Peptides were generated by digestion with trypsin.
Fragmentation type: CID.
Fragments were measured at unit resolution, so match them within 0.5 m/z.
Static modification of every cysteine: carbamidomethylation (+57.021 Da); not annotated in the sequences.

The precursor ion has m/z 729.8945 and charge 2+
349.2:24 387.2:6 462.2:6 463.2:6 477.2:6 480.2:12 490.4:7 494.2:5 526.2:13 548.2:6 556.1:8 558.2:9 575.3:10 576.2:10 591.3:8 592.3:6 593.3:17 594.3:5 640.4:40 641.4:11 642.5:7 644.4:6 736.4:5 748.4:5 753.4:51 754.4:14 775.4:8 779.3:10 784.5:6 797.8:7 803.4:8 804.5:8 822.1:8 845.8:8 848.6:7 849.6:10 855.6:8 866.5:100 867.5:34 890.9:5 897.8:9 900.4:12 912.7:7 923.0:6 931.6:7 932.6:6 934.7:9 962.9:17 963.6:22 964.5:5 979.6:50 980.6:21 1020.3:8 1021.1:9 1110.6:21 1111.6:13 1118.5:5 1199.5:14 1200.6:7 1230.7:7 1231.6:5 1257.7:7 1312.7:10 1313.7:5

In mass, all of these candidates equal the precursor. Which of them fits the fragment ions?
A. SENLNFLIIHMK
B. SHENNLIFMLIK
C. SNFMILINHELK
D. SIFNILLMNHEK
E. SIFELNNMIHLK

SNFMILINHELK (C).

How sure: 99%
Peak labels: 866.5: y7 | 753.4: y6 | 979.6: y8 | 640.4: y5 | 867.5: y7 iso1 | 349.2: b3 | 980.6: y8 iso1 | 1110.6: y9 | 593.3: b5 | 754.4: y6 iso1 | 1199.5: b10 | 1111.6: y9 iso1 | 526.2: y4 | 480.2: b4 | 641.4: y5 iso1 | 1312.7: b11 | 576.2: b5-NH3 | 575.3: b5-H2O | 556.1: y9++ | 848.6: y7-H2O | 490.4: y8++ | 1200.6: b10 iso1 | 1257.7: y10 | 462.2: b4-H2O | 594.3: b5 iso1 | 1313.7: b11 iso1 | 736.4: y6-NH3